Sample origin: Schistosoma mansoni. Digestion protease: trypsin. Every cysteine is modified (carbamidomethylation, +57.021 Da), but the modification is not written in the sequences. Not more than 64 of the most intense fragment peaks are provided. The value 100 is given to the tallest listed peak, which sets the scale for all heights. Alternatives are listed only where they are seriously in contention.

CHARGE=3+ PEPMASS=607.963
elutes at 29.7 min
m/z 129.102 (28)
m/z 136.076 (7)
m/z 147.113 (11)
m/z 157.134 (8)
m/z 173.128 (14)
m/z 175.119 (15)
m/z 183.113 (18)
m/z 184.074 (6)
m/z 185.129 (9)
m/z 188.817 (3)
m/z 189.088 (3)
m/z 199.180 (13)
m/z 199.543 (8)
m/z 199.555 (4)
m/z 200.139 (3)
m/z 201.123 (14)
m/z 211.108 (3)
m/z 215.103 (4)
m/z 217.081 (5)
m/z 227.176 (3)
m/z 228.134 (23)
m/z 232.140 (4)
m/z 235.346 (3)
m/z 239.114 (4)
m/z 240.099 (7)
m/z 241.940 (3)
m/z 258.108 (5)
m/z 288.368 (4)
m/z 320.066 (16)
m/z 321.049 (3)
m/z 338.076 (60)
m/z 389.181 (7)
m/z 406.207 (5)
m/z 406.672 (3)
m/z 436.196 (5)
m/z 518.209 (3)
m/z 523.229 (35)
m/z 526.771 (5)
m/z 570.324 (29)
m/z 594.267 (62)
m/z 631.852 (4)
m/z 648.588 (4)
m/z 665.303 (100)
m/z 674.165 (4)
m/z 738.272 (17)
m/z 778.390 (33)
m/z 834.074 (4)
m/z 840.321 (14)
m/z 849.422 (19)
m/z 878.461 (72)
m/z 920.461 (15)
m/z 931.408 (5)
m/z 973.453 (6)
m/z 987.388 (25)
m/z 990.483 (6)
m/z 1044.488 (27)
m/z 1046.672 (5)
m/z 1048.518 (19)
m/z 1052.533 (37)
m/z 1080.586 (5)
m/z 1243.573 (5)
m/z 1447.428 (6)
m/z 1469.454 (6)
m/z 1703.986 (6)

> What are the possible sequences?
* LSEDGSGKGAAAIAASCTR (near certain, 99%)

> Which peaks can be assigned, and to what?
175.119 y1 | 436.196 y3 | 523.229 y4 | 594.267 y5 | 665.303 y6 | 778.390 y7 | 849.422 y8 | 920.461 y9 | 1048.518 y11 | 201.123 b2 | 973.453 b11 | 1044.488 b12 | 183.113 b2-H2O | 173.128 a2 | 157.134 int. AI-CO | 185.129 int. AI | 189.088 int. SE-CO | 217.081 int. SE